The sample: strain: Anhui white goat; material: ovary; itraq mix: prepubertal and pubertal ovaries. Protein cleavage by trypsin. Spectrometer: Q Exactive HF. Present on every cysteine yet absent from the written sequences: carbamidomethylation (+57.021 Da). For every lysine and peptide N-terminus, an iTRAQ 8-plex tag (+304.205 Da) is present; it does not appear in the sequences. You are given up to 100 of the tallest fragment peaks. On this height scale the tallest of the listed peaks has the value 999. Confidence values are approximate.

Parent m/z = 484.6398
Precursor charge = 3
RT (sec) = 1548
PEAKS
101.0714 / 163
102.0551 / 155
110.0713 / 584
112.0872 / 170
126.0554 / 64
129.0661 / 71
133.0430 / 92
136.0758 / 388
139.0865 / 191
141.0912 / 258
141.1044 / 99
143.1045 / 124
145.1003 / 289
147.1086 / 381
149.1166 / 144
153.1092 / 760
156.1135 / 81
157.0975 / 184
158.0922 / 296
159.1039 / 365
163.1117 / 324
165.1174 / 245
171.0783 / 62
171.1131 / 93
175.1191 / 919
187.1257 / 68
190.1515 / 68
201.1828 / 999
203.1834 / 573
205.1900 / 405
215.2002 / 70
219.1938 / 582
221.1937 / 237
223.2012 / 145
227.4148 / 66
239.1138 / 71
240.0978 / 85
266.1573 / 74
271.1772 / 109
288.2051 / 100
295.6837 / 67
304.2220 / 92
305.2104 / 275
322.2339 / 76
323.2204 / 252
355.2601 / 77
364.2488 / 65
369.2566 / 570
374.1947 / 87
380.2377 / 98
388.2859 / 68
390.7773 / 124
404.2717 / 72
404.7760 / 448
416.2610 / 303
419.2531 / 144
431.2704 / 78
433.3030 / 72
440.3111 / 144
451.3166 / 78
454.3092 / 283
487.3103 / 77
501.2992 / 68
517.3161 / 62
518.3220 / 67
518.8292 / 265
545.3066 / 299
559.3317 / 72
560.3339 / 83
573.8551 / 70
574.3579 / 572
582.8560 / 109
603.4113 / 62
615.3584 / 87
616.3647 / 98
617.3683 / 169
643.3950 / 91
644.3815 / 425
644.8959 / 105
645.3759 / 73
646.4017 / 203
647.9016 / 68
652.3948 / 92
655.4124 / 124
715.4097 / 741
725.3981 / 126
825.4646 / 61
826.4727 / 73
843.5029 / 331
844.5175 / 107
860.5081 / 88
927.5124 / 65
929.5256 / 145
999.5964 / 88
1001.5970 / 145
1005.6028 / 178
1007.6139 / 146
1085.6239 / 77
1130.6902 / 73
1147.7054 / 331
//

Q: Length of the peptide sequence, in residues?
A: Residue count: 7.

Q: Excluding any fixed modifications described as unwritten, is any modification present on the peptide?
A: Nope.

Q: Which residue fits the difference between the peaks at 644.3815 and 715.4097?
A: The spacing comes out at 71.0282. That corresponds to alanine (A), residue mass 71.0371.

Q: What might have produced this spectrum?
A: KAVEQIR - probable, 90%; else KAVEQLR - unlikely, 10%
The I/L forms fit the peaks equally well.

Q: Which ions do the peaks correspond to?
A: 101.0714 = Imm-Q, 102.0551 = Imm-E, 112.0872 = Imm-R-NH3, 158.0922 = y1-NH3, 175.1191 = y1, 271.1772 = y2-NH3, 288.2051 = y2, 305.2104 = whole tag, 369.2566 = b1^2, 404.7760 = b2^2, 416.2610 = y3, 454.3092 = b3^2, 518.8292 = b4^2, 545.3066 = y4, 573.8551 = b5-H2O^2, 574.3579 = b5-NH3^2, 582.8560 = b5^2, 644.3815 = y5, 715.4097 = y6, 1147.7054 = b5-NH3

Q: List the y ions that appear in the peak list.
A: y1, y2, y3, y4, y5 and y6.

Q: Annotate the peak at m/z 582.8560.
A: m/z 582.8560 corresponds to b5^2, i.e. the first 5 residues (KAVEQ), charge 2+.